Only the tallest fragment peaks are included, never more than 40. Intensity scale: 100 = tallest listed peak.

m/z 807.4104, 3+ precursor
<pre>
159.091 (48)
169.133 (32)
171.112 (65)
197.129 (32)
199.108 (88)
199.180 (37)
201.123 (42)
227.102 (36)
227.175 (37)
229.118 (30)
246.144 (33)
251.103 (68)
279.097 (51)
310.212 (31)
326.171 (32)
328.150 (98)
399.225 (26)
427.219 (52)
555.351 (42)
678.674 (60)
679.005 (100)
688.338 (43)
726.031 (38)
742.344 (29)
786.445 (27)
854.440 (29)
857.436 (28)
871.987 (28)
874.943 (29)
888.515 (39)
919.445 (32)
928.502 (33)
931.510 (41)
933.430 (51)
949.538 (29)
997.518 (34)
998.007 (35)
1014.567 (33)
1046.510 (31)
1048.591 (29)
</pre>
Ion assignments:
immonium W	159.091
a2	171.112
b2	199.108
y2-NH3	229.118
y2	246.144
internal PVL	310.212
internal PEV	326.171
b3	328.150
a4	399.225
b4	427.219
y5	555.351
b6	742.344
b15++	933.430
y8	949.538
y16++	997.518
Candidate sequences:
- TPEVWEC(+57.02)LEEVVKEHPVLLN (high, 90%)
Elemental formula: C109H170N26O34S
Calculated mass: 2419.2093 Da
Backbone bonds with an ion: 7 of 19
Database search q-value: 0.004
Source protein: DNA-directed RNA polymerase subunit beta' (rpoC, O67763)
Protein positions: 535-554
Measured neutral mass: 2419.209 Da
Cleavage: one end was not made by the enzyme

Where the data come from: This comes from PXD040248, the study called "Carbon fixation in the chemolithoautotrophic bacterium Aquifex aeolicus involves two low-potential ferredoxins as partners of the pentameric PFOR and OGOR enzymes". The sample was taken from Aquifex aeolicus. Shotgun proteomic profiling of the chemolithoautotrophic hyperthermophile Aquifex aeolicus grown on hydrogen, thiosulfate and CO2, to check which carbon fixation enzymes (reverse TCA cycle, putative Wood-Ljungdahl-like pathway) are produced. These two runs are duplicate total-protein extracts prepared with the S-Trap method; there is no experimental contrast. Conditions of this sample: strain: VF5; material: cells; medium: SME mineral medium with H2/CO2 and thiosulfate; time: late exponential phase; extract: soluble fraction. Digestion: trypsin. Spectra were acquired by HCD fragmentation; the instrument was Q Exactive.